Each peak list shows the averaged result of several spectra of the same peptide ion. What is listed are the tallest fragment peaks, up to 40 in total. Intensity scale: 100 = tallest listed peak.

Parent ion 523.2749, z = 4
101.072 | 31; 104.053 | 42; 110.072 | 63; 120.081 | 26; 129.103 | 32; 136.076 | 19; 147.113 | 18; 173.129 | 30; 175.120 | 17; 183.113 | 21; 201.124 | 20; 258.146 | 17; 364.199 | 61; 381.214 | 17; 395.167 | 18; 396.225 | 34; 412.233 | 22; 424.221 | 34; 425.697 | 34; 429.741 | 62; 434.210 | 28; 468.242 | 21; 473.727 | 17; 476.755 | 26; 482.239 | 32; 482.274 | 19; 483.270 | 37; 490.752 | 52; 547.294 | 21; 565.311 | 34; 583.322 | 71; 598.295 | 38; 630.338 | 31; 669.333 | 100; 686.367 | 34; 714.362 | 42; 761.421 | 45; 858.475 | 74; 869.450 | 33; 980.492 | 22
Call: HKPFENNLLQSIADAHQK (confidence 99%)
Molecular formula: C92H144N28O28
Assignments: {"y1": 147.11, "y3": 412.23, "y4": 483.27, "y5": 598.30, "y6": 669.33, "y8": 869.45, "b7++": 434.21, "b8": 980.49, "b8++": 490.75, "b9++": 547.29, "y1-H2O": 129.10, "y2-NH3": 258.15, "b7-NH3++": 425.70, "b8-NH3++": 482.24, "int(ADAH)": 395.17, "Imm-Q": 101.07, "Imm-H": 110.07, "Imm-F": 120.08}

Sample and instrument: Species: Escherichia coli. Fragmentation method: HCD.